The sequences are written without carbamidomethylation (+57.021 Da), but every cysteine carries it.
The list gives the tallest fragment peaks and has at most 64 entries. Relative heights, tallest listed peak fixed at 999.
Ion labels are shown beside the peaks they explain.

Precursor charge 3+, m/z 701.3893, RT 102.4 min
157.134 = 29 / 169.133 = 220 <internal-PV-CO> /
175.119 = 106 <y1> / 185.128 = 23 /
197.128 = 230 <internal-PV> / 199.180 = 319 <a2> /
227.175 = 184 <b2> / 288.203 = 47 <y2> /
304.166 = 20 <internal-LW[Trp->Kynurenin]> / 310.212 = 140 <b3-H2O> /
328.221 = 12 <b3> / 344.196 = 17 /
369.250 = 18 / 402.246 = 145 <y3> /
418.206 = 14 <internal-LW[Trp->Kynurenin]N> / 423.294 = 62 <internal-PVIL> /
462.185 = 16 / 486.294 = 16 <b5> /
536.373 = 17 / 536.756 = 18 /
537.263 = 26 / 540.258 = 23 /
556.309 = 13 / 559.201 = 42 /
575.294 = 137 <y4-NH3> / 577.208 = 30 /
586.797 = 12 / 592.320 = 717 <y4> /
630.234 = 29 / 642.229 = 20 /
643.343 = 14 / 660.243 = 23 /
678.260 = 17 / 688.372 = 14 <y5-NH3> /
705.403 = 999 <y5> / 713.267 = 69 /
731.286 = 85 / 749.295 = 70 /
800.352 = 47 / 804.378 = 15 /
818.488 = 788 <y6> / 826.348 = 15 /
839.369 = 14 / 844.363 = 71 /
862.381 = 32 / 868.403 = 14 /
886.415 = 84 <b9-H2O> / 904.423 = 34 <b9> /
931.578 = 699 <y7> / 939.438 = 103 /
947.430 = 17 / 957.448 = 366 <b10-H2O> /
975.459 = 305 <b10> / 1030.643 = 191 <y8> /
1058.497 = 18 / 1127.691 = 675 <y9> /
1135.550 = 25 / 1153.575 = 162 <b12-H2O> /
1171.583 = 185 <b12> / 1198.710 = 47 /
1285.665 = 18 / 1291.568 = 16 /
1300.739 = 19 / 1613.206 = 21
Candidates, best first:
* LLTGTSDDTAPVILLW[Trp->Kynurenin]NLR, 0.90
Modified residues: oxidation to kynurenine on W16; Matched intensity: 86%; Bonds covered: 13 of 18; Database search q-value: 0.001; Observed mass: 2101.146 Da; Order not fixed by the main ion series: G4-T5, S6-T9

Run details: In terms of species, the sample is from Sordaria macrospora. Experimental condition: strain: R19027 (wild type); genotype: wild type; genome: PRJNA391581; material: mycelium; time: 7 days; medium: BMM liquid medium; method: trypsin digestion, pH 8. The enzyme used for digestion was trypsin.